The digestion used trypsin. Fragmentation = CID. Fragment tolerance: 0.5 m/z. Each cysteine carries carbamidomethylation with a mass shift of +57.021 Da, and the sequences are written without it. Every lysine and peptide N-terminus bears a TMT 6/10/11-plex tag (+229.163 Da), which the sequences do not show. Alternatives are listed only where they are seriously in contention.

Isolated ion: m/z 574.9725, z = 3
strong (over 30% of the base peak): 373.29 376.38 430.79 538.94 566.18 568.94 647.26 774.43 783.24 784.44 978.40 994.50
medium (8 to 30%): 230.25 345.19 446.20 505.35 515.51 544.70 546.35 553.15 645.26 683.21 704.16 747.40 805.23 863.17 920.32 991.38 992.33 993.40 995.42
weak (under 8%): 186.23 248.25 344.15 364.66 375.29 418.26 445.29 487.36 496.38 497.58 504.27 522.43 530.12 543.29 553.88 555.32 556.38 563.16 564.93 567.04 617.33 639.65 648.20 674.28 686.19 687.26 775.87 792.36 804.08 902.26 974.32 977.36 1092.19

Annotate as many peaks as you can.
376.38 (y1); 373.29 (y4^2+); 430.79 (y5^2+); 538.94 (y7^2+); 704.16 (y10^2+); 445.29 (b2); 647.26 (b4); 863.17 (b6); 978.40 (b7); 674.28 (b10^2+); 504.27 (a3); 568.94 (p-H2O^3+); 648.20 (b4 iso1)

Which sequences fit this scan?
- SQSDSEDNVRK [99%]